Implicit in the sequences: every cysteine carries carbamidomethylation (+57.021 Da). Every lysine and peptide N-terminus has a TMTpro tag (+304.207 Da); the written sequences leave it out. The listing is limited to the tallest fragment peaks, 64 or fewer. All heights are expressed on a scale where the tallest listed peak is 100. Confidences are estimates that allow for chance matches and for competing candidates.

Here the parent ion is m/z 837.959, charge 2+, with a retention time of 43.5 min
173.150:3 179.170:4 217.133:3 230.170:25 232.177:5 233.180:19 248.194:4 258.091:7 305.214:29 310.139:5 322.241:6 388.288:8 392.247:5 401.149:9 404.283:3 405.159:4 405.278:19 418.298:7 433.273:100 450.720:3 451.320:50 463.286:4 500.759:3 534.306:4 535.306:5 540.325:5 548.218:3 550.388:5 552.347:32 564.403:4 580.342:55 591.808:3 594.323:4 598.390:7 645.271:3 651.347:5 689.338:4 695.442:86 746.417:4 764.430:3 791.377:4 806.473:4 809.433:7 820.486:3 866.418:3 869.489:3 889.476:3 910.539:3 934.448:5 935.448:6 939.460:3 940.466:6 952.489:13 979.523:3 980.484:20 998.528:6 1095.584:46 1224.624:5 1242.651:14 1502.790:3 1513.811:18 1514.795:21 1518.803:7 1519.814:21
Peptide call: QFPCE(me)PFK
Certainty: 90%
Elemental formula: C66[13C]14H121N13[15N]4O19S; Calculated mass: 1673.9096 Da; Matched intensity: 65%; Stretches of unproven order: C4-E5
Ions assigned: y1 451.320, y2 598.390, y3 695.442, y5 998.528, y6 1095.584, y7 1242.651, b1 433.273, b2 580.342, b5 980.484, y4-H2O 820.486, a1 405.278, a2 552.347, a5 952.489, internal-PC 258.091, internal-PCE(me) 401.149, internal-FPC 405.159, internal-FPCE(me) 548.218, internal-PCE(me)PF 645.271, cleaved tag 305.214

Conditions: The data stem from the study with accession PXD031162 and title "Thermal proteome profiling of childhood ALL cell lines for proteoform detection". The sample under study is from Homo sapiens. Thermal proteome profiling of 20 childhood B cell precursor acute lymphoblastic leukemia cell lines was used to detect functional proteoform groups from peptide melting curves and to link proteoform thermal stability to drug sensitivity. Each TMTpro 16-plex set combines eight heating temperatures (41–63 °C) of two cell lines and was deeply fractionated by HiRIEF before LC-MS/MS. Conditions of this sample: material: cells; health: childhood B cell precursor acute lymphoblastic leukemia; extract: soluble protein after heat treatment; fraction: 56. The proteins underwent trypsin digestion. These are HCD spectra acquired on Q Exactive HF.